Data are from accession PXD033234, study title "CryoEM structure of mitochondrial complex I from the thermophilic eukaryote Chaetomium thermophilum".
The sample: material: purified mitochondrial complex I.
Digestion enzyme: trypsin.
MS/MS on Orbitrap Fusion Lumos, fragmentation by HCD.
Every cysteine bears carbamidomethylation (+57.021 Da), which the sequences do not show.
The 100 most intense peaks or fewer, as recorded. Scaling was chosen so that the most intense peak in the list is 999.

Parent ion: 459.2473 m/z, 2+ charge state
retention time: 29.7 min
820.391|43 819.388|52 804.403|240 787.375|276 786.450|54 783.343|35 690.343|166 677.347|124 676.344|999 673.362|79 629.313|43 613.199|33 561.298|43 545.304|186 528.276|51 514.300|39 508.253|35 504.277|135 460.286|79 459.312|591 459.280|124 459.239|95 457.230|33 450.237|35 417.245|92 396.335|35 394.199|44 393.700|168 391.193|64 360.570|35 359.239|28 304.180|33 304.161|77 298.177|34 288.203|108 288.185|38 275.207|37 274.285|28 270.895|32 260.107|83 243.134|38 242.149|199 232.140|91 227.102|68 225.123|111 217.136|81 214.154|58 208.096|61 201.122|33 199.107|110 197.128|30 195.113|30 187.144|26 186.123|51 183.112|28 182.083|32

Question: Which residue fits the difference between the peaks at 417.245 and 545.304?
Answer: Gap 128.059: glutamine (Q), residue mass 128.059.

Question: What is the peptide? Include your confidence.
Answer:
1. LQMQIER, 99%

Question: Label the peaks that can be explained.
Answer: 676.344 -> y5, 787.375 -> y6-17, 804.403 -> y6, 242.149 -> b2, 545.304 -> y4, 393.700 -> y6-18^2+, 677.347 -> y5 13C, 225.123 -> b2-17, 417.245 -> y3, 260.107 -> internal QM, 304.161 -> y2, 214.154 -> a2, 528.276 -> y4-17, 394.199 -> y6-18^2+ 13C, 243.134 -> internal IE, 450.237 -> precursor-18^2+

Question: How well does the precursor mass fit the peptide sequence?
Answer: m/z (calc) = 459.2473; error = 0.0 ppm.

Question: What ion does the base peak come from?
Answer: Ion: y5. m/z: 676.344. Corresponds to the last 5 residues (MQIER), charge 1+.

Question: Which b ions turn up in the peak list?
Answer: b2.